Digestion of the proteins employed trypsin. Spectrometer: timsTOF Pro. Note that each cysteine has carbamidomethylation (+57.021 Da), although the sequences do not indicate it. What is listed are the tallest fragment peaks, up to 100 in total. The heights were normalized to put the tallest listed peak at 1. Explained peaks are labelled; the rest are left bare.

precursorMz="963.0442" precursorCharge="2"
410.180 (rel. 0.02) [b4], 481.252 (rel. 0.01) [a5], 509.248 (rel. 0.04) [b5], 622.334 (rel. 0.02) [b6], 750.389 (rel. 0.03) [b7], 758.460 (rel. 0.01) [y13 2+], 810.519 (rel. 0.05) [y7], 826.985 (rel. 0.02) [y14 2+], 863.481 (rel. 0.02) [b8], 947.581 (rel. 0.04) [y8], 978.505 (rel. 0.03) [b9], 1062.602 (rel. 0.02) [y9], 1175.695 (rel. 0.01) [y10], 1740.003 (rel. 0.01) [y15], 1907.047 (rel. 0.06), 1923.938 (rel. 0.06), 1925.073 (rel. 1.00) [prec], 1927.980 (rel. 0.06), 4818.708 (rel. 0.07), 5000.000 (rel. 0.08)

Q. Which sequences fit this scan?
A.
1) NASHVLQLDHPNLVVLR, probability 99%

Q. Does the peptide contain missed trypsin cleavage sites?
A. Zero.